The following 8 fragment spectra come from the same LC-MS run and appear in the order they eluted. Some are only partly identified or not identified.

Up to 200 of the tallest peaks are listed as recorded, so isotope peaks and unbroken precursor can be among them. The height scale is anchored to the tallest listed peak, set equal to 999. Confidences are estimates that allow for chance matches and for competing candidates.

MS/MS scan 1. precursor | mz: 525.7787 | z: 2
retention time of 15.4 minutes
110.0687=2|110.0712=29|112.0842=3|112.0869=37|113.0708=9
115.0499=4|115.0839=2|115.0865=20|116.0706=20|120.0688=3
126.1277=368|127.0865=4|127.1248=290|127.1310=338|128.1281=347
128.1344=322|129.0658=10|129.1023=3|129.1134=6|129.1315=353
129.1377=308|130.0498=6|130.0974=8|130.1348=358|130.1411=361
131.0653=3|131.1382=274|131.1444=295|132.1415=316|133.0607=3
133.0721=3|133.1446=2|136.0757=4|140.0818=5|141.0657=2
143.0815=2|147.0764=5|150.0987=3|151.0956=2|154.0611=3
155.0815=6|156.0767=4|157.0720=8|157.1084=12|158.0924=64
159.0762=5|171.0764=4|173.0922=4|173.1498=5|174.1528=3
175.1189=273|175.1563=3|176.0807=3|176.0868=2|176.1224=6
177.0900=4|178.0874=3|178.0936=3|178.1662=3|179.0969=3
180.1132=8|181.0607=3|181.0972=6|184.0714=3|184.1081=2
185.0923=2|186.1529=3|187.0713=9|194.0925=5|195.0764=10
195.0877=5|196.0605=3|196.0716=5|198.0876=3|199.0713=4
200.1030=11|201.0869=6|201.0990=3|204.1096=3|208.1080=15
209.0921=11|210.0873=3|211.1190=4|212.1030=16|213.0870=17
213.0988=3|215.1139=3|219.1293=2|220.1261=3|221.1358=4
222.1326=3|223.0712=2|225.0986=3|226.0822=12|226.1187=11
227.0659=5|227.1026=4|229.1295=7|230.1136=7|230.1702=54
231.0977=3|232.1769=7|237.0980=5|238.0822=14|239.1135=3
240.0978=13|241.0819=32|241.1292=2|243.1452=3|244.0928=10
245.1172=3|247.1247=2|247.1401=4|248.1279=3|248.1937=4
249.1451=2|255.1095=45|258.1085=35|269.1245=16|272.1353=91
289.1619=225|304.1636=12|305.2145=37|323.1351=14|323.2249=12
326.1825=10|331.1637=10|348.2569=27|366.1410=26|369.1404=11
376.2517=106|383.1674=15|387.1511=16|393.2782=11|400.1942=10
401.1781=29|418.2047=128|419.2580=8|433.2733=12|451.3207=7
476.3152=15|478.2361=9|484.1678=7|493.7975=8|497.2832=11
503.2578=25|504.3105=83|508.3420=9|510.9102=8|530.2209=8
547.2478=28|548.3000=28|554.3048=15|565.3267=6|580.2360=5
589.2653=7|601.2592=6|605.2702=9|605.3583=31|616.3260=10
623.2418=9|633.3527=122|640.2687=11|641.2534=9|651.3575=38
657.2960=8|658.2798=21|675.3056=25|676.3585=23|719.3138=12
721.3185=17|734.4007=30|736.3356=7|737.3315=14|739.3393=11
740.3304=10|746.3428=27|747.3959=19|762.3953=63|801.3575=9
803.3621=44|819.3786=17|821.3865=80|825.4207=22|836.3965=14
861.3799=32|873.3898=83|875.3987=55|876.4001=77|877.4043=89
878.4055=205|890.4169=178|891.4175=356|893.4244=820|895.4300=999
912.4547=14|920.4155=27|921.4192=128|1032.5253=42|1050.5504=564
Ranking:
  (tmtpro)-QAEGGER, probability 0.35
  anything else, probability 0.65
Observed mass: 1049.543 Da
Explained peaks: 175.1189 y(1) | 304.1636 y(2) | 418.2047 y(4) | 547.2478 y(5) | 433.2733 b(1) | 504.3105 b(2) | 633.3527 b(3) | 747.3959 b(5) | 157.1084 y(1)-H2O | 158.0924 y(1)-NH3 | 400.1942 y(4)-H2O | 401.1781 y(4)-NH3 | 530.2209 y(5)-NH3 | 601.2592 y(6)-NH3 | 616.3260 b(3)-NH3 | 476.3152 a(2) | 605.3583 a(3) | 1050.5504 precursor | 112.0869 imm(R-NH3) | 129.1134 imm(R) | 305.2145 tag ion | 126.1277 tag reporter | 127.1248 tag reporter | 127.1310 tag reporter | 128.1281 tag reporter | 128.1344 tag reporter | 129.1315 tag reporter | 129.1377 tag reporter | 130.1348 tag reporter | 130.1411 tag reporter | 131.1382 tag reporter | 131.1444 tag reporter | 132.1415 tag reporter | 133.1446 tag reporter

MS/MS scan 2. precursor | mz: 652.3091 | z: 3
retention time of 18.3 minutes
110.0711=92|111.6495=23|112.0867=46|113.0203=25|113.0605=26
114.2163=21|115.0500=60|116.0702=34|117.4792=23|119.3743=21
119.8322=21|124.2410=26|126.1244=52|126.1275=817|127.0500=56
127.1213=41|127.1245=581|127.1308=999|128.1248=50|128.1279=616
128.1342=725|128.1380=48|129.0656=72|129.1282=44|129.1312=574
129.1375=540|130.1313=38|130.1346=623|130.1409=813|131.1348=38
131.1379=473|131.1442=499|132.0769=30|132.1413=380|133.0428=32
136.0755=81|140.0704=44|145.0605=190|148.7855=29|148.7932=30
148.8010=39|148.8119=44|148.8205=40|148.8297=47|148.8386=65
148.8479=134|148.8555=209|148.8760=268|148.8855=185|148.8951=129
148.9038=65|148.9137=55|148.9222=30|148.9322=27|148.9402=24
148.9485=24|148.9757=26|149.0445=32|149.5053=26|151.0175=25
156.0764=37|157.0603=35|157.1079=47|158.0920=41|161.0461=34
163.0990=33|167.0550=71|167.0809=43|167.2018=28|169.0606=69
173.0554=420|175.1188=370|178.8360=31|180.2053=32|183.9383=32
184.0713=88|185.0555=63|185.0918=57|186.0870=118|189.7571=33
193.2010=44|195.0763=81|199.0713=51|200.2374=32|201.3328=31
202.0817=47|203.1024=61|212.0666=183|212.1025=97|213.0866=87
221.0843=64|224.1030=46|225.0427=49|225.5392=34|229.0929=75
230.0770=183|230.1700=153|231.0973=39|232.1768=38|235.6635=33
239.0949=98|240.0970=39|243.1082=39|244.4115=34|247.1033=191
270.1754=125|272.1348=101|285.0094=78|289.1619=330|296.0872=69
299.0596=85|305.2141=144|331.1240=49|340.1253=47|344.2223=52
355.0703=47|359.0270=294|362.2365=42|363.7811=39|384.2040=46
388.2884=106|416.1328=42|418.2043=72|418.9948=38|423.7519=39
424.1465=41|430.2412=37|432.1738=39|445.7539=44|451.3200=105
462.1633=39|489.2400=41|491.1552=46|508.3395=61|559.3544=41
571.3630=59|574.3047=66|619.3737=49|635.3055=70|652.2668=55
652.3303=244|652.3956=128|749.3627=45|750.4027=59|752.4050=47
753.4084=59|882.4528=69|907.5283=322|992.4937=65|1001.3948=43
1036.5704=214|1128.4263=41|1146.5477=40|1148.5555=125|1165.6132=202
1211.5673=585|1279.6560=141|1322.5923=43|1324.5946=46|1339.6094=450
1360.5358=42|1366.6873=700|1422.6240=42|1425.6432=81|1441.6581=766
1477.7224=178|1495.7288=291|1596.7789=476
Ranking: unknown
Observed mass: 1953.905 Da

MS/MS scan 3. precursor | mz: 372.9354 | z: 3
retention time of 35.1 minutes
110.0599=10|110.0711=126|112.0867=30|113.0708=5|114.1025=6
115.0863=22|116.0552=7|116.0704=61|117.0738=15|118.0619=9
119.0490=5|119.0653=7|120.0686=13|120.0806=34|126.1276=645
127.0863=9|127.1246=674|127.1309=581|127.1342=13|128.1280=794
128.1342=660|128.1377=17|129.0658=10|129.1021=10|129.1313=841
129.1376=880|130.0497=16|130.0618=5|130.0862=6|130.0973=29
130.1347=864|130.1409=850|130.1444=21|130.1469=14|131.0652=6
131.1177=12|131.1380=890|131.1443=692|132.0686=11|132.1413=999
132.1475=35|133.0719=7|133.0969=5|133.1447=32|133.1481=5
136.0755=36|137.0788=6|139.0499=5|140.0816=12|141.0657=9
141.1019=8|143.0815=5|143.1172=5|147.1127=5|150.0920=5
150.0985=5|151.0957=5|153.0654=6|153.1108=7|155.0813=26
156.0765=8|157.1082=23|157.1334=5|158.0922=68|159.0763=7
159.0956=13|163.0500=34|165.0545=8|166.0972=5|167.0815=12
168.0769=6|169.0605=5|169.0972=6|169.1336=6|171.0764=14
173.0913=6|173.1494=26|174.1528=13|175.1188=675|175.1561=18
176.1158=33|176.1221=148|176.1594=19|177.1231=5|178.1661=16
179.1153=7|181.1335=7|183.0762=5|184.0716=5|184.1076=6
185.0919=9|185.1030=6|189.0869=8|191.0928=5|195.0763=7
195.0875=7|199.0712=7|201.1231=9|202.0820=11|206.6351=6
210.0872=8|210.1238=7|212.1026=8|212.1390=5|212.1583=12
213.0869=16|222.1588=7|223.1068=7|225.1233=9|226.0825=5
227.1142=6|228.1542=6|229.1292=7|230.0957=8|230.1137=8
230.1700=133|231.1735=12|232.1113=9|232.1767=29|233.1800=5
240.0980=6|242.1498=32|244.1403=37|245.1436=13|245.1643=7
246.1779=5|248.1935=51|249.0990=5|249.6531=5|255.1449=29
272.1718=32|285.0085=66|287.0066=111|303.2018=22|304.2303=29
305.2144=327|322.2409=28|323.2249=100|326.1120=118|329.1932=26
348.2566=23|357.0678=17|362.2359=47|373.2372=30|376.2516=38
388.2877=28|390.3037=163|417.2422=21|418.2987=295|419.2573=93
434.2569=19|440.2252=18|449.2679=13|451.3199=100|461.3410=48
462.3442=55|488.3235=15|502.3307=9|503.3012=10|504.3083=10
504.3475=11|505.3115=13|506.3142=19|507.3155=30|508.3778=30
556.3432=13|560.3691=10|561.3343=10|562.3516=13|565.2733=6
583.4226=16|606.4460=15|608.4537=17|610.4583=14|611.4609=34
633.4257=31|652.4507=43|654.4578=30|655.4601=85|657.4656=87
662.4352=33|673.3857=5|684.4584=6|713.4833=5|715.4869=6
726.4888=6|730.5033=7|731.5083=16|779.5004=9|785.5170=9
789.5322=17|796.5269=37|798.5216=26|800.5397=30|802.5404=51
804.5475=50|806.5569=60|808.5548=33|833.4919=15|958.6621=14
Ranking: unknown
Observed mass: 1115.784 Da

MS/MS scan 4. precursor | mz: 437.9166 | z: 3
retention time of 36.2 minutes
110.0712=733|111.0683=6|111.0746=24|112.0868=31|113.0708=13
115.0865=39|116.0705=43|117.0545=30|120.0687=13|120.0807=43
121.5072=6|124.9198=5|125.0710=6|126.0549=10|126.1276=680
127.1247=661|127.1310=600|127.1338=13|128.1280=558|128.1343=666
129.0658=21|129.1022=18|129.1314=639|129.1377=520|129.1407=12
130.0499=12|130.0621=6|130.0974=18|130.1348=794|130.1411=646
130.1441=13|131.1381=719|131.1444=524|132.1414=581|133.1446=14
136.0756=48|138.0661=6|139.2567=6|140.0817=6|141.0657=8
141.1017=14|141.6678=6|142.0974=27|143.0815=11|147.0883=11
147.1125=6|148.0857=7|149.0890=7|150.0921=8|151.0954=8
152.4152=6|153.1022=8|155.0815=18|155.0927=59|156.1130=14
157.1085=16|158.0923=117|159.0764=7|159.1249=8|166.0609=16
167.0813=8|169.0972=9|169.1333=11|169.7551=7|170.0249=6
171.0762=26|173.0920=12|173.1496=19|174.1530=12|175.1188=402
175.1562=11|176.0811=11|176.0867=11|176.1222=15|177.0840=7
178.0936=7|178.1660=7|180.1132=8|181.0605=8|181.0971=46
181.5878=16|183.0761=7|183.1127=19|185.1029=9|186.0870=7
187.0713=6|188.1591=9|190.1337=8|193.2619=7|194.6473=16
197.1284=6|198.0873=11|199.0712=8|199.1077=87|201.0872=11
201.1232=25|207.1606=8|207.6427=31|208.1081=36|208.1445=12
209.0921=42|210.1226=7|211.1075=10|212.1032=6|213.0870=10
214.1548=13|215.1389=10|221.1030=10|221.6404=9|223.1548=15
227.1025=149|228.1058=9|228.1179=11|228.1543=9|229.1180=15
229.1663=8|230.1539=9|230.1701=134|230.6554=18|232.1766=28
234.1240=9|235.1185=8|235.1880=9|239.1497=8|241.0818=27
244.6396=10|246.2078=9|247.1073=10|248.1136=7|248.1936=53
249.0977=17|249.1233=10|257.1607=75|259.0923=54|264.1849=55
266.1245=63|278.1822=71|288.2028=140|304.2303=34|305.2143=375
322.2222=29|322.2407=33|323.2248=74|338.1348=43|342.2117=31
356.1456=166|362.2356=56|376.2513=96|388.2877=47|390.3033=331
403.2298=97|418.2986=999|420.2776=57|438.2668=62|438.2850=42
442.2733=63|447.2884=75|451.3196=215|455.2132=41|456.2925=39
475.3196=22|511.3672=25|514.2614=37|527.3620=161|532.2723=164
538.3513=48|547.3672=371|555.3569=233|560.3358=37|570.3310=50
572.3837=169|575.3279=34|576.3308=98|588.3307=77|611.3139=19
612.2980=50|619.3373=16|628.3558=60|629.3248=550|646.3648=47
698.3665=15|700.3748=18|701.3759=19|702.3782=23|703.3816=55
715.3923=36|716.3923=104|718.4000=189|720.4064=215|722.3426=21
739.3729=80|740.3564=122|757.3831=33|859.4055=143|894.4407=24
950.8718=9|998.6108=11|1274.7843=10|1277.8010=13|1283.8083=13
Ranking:
  (tmtpro)-LHQPEEVR, probability 0.90
Calculated monoisotopic mass: 1310.7267 Da; Observed mass: 1310.728 Da
Explained peaks: 175.1188 y(1) | 403.2298 y(3) | 532.2723 y(4) | 629.3248 y(5) | 757.3831 y(6) | 894.4407 y(7) | 418.2986 b(1) | 555.3569 b(2) | 278.1822 b(2) 2+ | 342.2117 b(3) 2+ | 157.1085 y(1)-H2O | 158.0923 y(1)-NH3 | 257.1607 y(2)-NH3 | 514.2614 y(4)-H2O | 611.3139 y(5)-H2O | 612.2980 y(5)-NH3 | 739.3729 y(6)-H2O | 740.3564 y(6)-NH3 | 390.3033 a(1) | 527.3620 a(2) | 199.1077 int PE-CO | 201.1232 int EV-CO | 209.0921 int PE-H2O | 211.1075 int EV-H2O | 227.1025 int PE | 229.1180 int EV | 241.0818 int EE-H2O | 259.0923 int EE | 266.1245 int HQ | 338.1348 int PEE-H2O | 356.1456 int PEE | 455.2132 int PEEV | 110.0712 imm(H) | 112.0868 imm(R-NH3) | 305.2143 tag ion | 126.1276 tag reporter | 127.1247 tag reporter | 127.1310 tag reporter | 127.1338 tag reporter | 128.1280 tag reporter | 128.1343 tag reporter | 129.1314 tag reporter | 129.1377 tag reporter | 129.1407 tag reporter | 130.1348 tag reporter | 130.1411 tag reporter | 130.1441 tag reporter | 131.1381 tag reporter | 131.1444 tag reporter | 132.1414 tag reporter | 133.1446 tag reporter | 111.0746 imm(H) M+1 | 228.1058 int PE M+1

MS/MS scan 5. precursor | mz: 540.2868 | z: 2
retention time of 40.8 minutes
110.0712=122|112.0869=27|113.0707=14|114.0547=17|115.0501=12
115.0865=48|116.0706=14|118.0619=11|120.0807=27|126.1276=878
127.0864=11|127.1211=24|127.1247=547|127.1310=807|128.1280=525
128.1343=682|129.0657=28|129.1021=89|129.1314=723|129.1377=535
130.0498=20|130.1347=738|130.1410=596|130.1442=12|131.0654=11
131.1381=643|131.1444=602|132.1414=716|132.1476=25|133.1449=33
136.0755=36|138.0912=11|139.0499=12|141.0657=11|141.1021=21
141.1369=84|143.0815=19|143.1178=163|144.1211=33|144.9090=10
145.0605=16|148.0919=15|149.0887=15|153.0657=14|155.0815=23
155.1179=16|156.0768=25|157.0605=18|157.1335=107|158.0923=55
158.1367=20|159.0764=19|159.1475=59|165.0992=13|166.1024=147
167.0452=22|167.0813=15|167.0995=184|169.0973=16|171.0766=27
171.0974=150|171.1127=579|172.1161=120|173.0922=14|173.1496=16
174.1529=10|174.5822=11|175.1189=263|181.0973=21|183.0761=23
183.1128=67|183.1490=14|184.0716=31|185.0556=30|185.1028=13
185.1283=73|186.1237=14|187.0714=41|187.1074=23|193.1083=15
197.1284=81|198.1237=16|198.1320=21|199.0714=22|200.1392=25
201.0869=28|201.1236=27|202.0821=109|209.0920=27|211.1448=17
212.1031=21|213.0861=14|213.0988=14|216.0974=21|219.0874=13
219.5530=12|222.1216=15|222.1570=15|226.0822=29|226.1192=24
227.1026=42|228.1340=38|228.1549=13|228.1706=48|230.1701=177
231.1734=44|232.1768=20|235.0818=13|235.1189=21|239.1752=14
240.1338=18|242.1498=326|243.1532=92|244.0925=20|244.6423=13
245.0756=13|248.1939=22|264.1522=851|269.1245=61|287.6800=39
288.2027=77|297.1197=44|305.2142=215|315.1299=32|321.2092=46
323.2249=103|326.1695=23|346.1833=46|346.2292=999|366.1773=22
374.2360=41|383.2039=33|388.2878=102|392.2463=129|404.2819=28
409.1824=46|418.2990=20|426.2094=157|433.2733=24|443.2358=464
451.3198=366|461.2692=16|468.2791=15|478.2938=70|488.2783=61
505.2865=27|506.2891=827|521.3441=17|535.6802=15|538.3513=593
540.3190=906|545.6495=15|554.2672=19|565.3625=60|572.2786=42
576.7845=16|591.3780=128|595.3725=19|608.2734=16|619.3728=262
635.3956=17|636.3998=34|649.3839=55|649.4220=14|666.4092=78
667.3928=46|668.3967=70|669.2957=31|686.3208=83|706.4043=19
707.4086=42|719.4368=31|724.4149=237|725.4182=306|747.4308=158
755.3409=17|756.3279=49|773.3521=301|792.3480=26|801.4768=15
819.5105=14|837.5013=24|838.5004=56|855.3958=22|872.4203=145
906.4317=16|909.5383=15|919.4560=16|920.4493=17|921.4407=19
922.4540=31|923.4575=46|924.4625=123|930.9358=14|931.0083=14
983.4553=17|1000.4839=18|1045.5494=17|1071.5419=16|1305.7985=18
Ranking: no peptide assigned
Observed mass: 1078.559 Da

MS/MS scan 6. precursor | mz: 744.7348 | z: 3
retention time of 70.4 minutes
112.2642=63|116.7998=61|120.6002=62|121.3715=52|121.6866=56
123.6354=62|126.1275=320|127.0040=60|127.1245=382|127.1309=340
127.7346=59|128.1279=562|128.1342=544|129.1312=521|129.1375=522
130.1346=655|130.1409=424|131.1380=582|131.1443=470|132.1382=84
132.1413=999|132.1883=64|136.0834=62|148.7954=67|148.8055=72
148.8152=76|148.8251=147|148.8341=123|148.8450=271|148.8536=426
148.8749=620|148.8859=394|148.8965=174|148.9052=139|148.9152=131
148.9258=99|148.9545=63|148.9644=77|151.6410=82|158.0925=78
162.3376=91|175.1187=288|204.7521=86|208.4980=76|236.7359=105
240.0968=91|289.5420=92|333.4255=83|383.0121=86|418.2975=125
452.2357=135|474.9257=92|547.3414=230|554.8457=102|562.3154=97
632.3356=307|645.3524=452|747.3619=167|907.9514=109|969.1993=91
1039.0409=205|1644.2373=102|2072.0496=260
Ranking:
  (tmtpro)-LEVQQLQADRDSLQER, probability 0.90
Calculated monoisotopic mass: 2231.1831 Da; Observed mass: 2231.183 Da
Explained peaks: 175.1187 y(1) | 632.3356 y(5) | 747.3619 y(6) | 452.2357 y(7) 2+ | 907.9514 y(15) 2+ | 418.2975 b(1) | 547.3414 b(2) | 158.0925 y(1)-NH3 | 126.1275 tag reporter | 127.1245 tag reporter | 127.1309 tag reporter | 128.1279 tag reporter | 128.1342 tag reporter | 129.1312 tag reporter | 129.1375 tag reporter | 130.1346 tag reporter | 130.1409 tag reporter | 131.1380 tag reporter | 131.1443 tag reporter | 132.1382 tag reporter | 132.1413 tag reporter

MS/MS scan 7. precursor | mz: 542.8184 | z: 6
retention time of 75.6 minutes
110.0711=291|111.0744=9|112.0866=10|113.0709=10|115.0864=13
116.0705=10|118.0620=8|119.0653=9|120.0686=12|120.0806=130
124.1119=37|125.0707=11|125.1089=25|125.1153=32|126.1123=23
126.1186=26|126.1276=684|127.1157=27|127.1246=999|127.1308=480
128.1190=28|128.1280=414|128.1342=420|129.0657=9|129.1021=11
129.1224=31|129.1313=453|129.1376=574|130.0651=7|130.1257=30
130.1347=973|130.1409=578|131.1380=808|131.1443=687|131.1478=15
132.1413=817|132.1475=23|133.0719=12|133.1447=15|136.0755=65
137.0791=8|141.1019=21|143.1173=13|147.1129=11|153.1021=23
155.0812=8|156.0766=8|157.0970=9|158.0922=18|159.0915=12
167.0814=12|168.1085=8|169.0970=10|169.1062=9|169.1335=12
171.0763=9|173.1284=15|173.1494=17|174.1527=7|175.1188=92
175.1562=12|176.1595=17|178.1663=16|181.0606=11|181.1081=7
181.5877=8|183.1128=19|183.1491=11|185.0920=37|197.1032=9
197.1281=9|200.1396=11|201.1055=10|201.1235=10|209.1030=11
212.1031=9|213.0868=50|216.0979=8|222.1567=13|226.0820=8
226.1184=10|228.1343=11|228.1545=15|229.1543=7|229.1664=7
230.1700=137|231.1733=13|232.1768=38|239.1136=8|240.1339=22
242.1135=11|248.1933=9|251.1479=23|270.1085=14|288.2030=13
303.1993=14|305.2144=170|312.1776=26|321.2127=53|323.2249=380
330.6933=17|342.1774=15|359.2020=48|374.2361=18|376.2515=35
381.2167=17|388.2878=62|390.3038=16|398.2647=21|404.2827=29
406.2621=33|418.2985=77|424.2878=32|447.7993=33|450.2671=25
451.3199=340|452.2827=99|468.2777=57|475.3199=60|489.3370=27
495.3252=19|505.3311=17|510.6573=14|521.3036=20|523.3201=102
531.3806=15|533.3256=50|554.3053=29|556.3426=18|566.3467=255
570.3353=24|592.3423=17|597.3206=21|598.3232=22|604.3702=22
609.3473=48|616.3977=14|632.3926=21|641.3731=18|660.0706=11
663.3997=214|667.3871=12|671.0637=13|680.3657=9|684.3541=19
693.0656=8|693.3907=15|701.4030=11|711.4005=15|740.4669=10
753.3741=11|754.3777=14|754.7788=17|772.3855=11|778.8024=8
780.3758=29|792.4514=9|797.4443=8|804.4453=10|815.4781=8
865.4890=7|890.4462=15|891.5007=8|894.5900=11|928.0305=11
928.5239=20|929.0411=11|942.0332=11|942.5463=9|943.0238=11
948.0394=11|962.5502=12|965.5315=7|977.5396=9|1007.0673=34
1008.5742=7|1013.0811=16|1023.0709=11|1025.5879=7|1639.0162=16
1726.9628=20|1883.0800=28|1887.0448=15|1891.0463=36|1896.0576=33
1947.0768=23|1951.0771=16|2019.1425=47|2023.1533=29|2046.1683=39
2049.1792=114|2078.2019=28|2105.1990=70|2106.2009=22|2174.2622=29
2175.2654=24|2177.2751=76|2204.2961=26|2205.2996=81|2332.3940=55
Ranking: unassigned
Observed mass: 3250.867 Da

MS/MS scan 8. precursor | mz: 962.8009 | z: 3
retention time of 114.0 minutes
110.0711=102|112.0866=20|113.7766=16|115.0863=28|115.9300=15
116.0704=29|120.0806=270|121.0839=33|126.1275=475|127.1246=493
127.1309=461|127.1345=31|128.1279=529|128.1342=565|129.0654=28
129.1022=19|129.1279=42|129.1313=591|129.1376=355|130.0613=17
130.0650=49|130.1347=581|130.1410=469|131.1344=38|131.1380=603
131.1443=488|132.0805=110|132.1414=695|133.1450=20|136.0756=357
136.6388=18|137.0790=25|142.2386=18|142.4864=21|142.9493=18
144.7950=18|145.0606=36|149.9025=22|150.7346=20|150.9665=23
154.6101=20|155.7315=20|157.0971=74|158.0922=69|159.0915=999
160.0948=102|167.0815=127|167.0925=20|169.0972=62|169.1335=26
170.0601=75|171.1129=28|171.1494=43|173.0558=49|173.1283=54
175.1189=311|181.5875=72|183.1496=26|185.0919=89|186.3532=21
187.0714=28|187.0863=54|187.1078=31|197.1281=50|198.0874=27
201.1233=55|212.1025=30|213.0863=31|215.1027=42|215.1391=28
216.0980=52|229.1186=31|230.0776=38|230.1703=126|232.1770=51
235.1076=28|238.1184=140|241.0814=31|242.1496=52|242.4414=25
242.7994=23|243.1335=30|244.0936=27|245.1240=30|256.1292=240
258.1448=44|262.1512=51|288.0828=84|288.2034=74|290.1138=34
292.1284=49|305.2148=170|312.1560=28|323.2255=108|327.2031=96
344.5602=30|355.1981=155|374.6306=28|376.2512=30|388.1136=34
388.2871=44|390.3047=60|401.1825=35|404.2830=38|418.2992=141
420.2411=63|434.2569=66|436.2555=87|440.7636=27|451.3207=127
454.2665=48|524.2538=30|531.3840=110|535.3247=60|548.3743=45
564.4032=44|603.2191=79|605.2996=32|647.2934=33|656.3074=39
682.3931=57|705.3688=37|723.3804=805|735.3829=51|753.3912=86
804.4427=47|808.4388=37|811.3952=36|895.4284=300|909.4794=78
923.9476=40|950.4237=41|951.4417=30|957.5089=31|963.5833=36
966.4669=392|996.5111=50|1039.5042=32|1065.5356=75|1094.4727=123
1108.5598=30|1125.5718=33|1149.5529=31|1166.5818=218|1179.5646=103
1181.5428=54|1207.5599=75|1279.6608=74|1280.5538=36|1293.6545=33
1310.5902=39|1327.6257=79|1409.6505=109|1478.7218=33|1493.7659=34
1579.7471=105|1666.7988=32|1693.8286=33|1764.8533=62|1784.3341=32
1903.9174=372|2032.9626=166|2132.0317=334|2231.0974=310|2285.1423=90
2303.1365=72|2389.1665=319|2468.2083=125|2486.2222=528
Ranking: not identified
Observed mass: 2885.381 Da

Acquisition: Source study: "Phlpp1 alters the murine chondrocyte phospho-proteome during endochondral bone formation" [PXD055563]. Organism: Mus musculus. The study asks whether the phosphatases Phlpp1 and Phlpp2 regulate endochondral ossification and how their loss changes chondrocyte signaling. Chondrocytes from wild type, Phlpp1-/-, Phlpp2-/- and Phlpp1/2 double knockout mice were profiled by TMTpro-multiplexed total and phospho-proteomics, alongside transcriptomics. The digest was prepared with trypsin. Instrument | Orbitrap Fusion Lumos.